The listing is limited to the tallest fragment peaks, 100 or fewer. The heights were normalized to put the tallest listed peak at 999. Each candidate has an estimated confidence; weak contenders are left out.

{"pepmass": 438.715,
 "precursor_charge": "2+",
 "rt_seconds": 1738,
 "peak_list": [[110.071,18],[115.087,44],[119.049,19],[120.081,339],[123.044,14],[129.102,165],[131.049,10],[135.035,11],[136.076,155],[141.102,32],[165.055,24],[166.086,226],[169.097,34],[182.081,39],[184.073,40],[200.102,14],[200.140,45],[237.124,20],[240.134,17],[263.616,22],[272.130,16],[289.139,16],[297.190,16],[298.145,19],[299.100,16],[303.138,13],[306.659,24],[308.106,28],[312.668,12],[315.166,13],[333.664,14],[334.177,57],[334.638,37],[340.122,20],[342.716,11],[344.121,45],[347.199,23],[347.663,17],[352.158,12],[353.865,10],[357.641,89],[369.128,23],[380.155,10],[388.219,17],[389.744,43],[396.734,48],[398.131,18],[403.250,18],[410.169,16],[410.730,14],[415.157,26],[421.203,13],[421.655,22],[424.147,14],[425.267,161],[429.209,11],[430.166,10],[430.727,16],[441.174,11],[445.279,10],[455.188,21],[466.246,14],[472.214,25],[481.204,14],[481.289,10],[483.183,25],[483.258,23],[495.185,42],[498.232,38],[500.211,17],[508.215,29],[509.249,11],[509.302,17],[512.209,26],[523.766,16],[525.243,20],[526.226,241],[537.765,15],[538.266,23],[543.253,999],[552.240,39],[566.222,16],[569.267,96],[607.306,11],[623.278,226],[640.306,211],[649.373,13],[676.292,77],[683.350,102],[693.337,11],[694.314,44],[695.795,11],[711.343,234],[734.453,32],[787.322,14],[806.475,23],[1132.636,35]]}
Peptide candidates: {"AKDGGNPAF": "high"}
Modified residues: none
Calculated monoisotopic mass: 875.4137 Da
Bonds covered: 6 of 8
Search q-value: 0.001
Protein: Protocadherin Fat 1 (FAT1, Q14517)
Location: 2156-2164
Observed mass: 875.415 Da
Residues whose order the peaks leave open: A1-K2
Peaks accounted for:
* 120.08 = imm(F)
* 141.10 = int(PA-28)
* 166.09 = y1
* 169.10 = int(PA)
* 200.14 = b2
* 237.12 = y2
* 263.62 = b6-17^2+
* 272.13 = b6^2+
* 315.17 = b3
* 334.18 = y3
* 344.12 = int(DGGN)
* 347.66 = b8-17^2+
* 429.21 = b5
* 525.24 = b6-18
* 526.23 = b6-17
* 543.25 = b6
* 623.28 = b7-17
* 640.31 = b7
* 683.35 = a8
* 693.34 = b8-18
* 694.31 = b8-17
* 711.34 = b8

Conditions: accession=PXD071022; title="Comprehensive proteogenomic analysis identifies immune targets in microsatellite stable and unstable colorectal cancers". The sample analysed here came from Homo sapiens. Experimental condition: material: primary tumor tissue (colon); clinical group: colorectal adenocarcinoma; extract: HLA class I peptides (W6/32 immunoprecipitation). The peptides were not produced by a protease digestion step. What were the spectra measured on? Orbitrap Ascend.